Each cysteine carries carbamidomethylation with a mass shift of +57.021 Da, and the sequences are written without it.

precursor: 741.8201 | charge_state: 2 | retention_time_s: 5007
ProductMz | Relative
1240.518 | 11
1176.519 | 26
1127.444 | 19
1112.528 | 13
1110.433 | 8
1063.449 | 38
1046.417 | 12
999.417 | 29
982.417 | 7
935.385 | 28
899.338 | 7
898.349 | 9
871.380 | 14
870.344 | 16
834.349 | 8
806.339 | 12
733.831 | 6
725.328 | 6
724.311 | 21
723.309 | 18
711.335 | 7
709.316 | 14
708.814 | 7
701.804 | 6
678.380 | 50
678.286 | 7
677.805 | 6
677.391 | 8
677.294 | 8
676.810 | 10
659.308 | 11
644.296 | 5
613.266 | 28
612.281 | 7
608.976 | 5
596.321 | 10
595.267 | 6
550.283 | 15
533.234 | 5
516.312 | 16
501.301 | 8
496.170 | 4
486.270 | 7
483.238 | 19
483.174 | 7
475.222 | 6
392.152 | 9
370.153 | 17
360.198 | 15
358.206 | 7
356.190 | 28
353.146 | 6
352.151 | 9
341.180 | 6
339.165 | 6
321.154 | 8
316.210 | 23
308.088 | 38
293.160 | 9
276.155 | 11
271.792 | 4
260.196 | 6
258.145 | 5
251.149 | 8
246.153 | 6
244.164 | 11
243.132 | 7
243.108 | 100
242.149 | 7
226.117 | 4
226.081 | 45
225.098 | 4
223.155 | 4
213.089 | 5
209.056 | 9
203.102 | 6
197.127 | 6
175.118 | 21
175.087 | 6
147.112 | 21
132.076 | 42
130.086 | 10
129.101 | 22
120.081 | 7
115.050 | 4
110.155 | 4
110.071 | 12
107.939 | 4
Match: NQIQEM(+15.99)TM(+15.99)DNAR (near certain, 99%)
PTMs: oxidation on M6 and oxidation on M8
Molecular formula: C56H95N19O24S2
Matched intensity: 36%
Bond coverage: 8 of 11
Protein match: Zgc:92380 (zgc:92380, E7FAL7)
Position in protein: 116-127
Neutral mass: 1481.626 Da
Order taken from the database: N1-Q2, Q4-E5, T7-M8
Matched peaks: y(1) = 175.118, b(2)-H2O = 225.098, b(2)-NH3 = 226.081, b(2) = 243.108, y(2) = 246.153, b(3)-NH3 = 339.165, y(6)-H2O++ = 353.146, b(3) = 356.190, y(3) = 360.198, y(4) = 475.222, y(6)-CH4SO = 659.308, y(6) = 723.309, y(7)-CH4SO = 806.339, y(7) = 870.344, y(8)-CH4SO = 935.385, y(9)-CH4SO = 1063.449, y(9)-NH3 = 1110.433, y(9) = 1127.444, y(10)-CH4SO = 1176.519, y(10) = 1240.518

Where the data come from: The sample was obtained from Danio rerio. Sample conditions: material: whole brain homogenate. Proteolytic enzyme: trypsin. Spectra from Q Exactive.